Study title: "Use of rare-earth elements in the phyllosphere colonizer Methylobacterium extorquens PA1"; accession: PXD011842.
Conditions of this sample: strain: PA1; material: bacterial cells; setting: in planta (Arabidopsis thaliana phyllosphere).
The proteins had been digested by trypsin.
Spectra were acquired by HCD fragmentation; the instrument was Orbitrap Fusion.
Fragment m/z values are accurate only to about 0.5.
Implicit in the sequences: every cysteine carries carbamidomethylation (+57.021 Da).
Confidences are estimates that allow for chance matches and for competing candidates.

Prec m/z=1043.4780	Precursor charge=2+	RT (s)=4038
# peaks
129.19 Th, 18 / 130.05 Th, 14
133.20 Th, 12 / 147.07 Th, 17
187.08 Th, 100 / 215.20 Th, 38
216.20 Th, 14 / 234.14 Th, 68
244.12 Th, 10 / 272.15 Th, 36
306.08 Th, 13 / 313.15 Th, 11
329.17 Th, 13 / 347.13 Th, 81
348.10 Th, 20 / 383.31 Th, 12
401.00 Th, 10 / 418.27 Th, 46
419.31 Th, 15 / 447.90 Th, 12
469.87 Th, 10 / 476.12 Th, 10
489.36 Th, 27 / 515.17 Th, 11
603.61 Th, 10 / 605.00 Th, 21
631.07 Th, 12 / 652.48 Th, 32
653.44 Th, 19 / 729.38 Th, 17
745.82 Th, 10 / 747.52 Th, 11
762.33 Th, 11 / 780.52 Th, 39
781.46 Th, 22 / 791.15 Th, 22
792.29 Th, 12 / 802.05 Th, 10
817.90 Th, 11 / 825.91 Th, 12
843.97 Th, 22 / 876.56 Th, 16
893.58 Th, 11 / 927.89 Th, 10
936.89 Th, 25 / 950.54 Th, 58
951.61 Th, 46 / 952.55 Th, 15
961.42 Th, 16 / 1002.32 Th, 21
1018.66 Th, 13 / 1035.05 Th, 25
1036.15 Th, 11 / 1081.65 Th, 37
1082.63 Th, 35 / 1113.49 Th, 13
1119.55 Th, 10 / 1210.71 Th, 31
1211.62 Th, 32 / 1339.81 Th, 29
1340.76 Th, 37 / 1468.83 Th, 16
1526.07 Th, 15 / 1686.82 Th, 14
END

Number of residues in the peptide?
A total of 19 residues.

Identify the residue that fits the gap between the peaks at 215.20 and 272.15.
Here the gap is 56.95, a match for glycine (G) with its residue mass of 57.02.

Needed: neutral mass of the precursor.
Neutral mass: 2084.941 Da; formula: (m/z − 1.00728) × 2.

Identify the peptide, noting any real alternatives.
TLGECGEEEMGIQYAALSK
Conf.: 0.99

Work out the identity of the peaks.
129.19 (y1-H2O); 147.07 (y1); 187.08 (a2); 215.20 (b2); 234.14 (y2); 244.12 (a3); 272.15 (b3); 347.13 (y3); 383.31 (b4-H2O); 418.27 (y4); 419.31 (y4 M+1); 476.12 (y9(2+)); 489.36 (y5); 652.48 (y6); 729.38 (b7-H2O); 780.52 (y7); 781.46 (y7 M+1); 876.56 (y8-NH3); 893.58 (y8); 950.54 (y9); 1081.65 (y10); 1210.71 (y11); 1339.81 (y12); 1468.83 (y13)

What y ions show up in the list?
y1, y2, y3, y4, y5, y6, y7, y8, y9, y10, y11, y12 and y13.

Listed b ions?
b2 and b3.

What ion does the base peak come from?
m/z 187.08 represents a2, namely the first 2 residues (TL), charge 1+, minus CO.